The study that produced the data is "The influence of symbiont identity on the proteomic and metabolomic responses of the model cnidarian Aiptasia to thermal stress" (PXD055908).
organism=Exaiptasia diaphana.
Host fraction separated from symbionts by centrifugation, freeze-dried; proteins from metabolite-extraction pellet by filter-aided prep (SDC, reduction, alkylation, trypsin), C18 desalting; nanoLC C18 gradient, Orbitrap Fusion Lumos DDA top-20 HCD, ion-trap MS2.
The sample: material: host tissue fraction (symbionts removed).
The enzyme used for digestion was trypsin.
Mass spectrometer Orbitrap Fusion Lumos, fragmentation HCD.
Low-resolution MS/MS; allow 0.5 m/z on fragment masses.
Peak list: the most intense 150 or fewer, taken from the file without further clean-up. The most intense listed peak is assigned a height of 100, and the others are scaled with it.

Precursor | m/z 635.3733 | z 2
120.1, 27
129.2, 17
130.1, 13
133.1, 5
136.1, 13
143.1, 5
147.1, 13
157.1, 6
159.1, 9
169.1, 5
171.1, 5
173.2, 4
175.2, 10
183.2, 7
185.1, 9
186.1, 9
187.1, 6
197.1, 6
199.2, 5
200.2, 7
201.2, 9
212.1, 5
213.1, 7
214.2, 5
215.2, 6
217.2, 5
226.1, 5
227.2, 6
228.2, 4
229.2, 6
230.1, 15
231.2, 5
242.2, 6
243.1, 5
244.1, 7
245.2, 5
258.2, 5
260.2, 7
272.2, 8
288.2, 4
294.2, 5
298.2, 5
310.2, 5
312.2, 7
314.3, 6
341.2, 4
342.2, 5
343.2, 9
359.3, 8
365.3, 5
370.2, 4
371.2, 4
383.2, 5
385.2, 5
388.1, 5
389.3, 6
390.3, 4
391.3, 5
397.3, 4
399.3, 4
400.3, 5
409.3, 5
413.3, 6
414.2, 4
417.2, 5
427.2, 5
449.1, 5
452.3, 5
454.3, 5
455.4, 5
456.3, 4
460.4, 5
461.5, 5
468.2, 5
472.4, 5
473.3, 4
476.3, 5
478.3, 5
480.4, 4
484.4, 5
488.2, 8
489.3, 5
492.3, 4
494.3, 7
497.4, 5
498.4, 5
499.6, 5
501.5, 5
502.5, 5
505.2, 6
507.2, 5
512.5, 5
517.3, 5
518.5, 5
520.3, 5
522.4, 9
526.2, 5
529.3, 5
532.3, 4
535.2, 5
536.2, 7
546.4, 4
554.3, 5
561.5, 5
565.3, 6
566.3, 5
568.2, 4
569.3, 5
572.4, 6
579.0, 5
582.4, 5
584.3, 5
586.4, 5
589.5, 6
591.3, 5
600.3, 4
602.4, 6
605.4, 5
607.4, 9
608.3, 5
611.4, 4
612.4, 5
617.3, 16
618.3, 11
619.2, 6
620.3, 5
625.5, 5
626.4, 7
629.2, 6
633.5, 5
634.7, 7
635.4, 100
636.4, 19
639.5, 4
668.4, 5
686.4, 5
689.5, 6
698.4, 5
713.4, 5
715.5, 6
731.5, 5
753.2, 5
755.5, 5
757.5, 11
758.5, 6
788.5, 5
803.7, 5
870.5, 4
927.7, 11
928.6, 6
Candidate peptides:
- DNIGIAALLELK (confidence 0.99)
Modifications: none
Molecular formula: C57H100N14O18
Explained intensity: 13%
Backbone bonds with an ion: 8 of 11
Taxon: Exaiptasia diaphana
Neutral mass: 1268.732 Da
Residues whose order the peaks leave open: D1-N2, A7-L9
Peak assignments: 147.1 (y1); 260.2 (y2); 389.3 (y3); 686.4 (y6); 757.5 (y7); 870.5 (y8); 927.7 (y9); 230.1 (b2); 343.2 (b3); 584.3 (b6); 129.2 (y1-H2O); 242.2 (y2-H2O); 212.1 (b2-H2O); 626.4 (p-H2O++); 758.5 (y7 iso1); 928.6 (y9 iso1)